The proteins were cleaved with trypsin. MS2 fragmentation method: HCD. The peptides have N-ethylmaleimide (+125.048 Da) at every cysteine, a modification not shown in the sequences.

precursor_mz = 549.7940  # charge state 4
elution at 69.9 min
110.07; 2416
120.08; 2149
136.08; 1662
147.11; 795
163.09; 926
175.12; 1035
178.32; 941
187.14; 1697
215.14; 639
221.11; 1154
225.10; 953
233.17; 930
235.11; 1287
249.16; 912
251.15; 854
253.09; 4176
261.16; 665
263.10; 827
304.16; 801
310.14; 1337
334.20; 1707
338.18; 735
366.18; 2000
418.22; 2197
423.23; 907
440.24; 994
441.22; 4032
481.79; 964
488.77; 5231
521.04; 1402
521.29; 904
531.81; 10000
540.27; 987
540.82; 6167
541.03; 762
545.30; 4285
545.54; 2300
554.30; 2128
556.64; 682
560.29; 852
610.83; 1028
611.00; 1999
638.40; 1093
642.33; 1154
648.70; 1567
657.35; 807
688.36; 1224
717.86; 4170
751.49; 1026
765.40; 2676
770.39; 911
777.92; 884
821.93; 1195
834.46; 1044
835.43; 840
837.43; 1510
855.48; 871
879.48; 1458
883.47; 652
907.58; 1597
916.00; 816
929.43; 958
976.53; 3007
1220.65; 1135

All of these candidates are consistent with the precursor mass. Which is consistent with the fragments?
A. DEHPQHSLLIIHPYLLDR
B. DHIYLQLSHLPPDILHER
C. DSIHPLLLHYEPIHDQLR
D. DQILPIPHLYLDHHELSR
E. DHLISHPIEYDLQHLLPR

B
A count of matched b and y ions gives 3 for A, 27 for B, 1 for C, 1 for D and 7 for E.

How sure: firm, 99%
Assignments:
m/z 110.07: imm(H)
m/z 136.08: imm(Y)
m/z 175.12: y1
m/z 221.11: y3²⁺
m/z 225.10: a2
m/z 251.15: int(HI)
m/z 253.09: b2
m/z 304.16: y2
m/z 310.14: int(PPD)
m/z 334.20: y5²⁺
m/z 338.18: a3
m/z 366.18: b3
m/z 440.24: y7²⁺
m/z 441.22: y3
m/z 488.77: y8²⁺
m/z 521.04: y17⁴⁺
m/z 521.29: y17⁴⁺+i
m/z 545.30: y9²⁺
m/z 545.54: parent-NH3⁴⁺
m/z 554.30: y4
m/z 556.64: y14³⁺
m/z 610.83: b10²⁺
m/z 611.00: y15³⁺
m/z 642.33: b5
m/z 648.70: y16³⁺
m/z 657.35: y11²⁺
m/z 765.40: b13²⁺
m/z 770.39: b6
m/z 777.92: y13²⁺
m/z 821.93: b14²⁺
m/z 834.46: y14²⁺
m/z 855.48: a7
m/z 879.48: y7
m/z 883.47: b7
m/z 916.00: y15²⁺
m/z 976.53: y8
m/z 1220.65: b10